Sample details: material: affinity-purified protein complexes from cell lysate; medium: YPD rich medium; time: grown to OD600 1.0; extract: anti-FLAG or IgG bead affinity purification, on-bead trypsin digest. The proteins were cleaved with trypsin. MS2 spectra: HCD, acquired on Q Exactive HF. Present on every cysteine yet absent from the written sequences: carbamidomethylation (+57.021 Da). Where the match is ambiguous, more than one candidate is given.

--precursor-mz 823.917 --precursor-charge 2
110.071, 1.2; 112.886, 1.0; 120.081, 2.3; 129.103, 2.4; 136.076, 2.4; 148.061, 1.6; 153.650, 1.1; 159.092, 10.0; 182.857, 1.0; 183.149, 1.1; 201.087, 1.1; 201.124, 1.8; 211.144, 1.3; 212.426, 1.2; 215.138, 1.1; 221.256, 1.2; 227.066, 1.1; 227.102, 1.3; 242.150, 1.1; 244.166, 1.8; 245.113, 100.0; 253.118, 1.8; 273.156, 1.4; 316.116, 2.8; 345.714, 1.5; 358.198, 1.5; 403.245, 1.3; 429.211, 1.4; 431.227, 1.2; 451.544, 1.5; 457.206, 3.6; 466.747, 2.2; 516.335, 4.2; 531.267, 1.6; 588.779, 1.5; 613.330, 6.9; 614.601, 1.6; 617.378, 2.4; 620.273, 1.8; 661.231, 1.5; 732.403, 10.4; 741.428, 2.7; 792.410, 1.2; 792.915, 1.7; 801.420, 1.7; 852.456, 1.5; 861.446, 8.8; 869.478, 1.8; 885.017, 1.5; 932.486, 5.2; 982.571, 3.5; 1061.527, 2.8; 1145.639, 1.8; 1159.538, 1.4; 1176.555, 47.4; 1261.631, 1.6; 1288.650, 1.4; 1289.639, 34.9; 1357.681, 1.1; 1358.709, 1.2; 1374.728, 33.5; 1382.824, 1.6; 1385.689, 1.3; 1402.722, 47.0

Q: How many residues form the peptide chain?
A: Peptide length = 14 residues.

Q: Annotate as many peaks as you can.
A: 120.081 is F immonium, 148.061 is y1+, 183.149 is internal IP-CO, 201.087 is internal EA, 211.144 is internal IP, 215.138 is internal IT, 227.102 is y2-H2O+, 245.113 is y2+, 316.116 is internal DEA, 358.198 is y3+, 403.245 is b3+, 431.227 is b7++, 466.747 is b8++, 516.335 is b4+, 531.267 is b9++, 588.779 is b10++, 617.378 is b5+, 732.403 is b6+, 861.446 is b7+, 932.486 is b8+, 1061.527 is b9+, 1159.538 is b10-NH3+, 1176.555 is b10+, 1289.639 is b11+, 1374.728 is a12+, 1385.689 is b12-NH3+, 1402.722 is b12+

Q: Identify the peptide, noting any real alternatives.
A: RVFITDEAEDLIPE
Certainty: firm, 99%
Alternative assignments: -

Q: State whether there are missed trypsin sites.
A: The sequence shows 1: after R1.

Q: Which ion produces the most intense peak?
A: Peak m/z 245.113 -> y2+: the last 2 residues (PE), charge 1+.

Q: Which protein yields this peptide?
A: ATP-dependent molecular chaperone HSC82 (HSC82, P15108), residues 343 to 356; the same sequence is also encoded elsewhere (other genes: 1).